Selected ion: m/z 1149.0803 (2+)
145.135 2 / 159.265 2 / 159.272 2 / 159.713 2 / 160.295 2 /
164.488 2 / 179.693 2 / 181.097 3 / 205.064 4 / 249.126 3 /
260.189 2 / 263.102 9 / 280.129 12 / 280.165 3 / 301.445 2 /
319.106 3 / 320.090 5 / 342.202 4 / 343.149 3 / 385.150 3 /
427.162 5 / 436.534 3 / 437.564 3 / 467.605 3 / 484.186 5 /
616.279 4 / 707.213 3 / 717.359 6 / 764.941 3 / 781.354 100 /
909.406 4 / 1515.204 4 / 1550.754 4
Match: LLDFGSLSNLQVTQPTVGM(ox)NF
Est. probability: 90%
Chemical formula: C102H161N25O33S
Precursor mass error: +2.2 ppm
Explained intensity: 72%
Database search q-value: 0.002
Protein match: Small ribosomal subunit protein eS17 (Rps17, P63276)
Organism: Mus musculus
Precursor neutral mass: 2296.146 Da
Specificity: one end was not made by the enzyme
Labelled peaks: int. GM(ox) 205.064; y2-NH3 263.102; y2 280.129; int. GM(ox)N 319.106; b3 342.202; y3 427.162; y4 484.186; int. PTVGM(ox)N 616.279; y7-CH4SO 717.359; y7 781.354; y8 909.406

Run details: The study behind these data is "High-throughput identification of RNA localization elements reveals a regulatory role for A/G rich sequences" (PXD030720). Material from Mus musculus was analysed. Sample details: material: RNA pull-down eluate from differentiated neuronal cell lysate; extract: desthiobiotinylated RNA affinity purification. Proteins were proteolysed with trypsin. Mass spectrometer: Q Exactive HF. Charge deconvolution was applied to those fragments whose charge was readable.